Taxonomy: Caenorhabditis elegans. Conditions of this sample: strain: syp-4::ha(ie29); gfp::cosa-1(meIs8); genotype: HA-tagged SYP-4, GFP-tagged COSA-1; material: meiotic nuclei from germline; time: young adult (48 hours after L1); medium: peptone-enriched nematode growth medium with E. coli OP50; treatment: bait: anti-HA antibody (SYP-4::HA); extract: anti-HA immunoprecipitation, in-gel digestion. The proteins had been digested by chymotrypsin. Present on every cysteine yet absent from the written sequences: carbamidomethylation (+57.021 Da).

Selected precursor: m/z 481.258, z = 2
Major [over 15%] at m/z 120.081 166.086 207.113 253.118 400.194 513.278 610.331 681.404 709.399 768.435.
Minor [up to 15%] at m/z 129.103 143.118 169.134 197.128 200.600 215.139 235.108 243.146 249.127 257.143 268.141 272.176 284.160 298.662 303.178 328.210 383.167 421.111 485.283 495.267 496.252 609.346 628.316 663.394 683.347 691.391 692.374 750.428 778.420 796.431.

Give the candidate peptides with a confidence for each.
1. QRDLPVSF (prob. 0.99)

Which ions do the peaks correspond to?
a6 (681.404), b4 (513.278), y1 (166.086), y2 (253.118), b6 (709.399), immonium F (120.081), b3 (400.194), b5 (610.331), a7 (768.435), a4 (485.283), b4-17 (496.252), b7 (796.431), b7-18 (778.420), y2-18 (235.108), int. PV-28 (169.134), b3-17 (383.167), b4^2 (257.143), int. PV (197.128), b2-17 (268.141), b4-18 (495.267), int. PVS (284.160), b6-18 (691.391), b6-17 (692.374)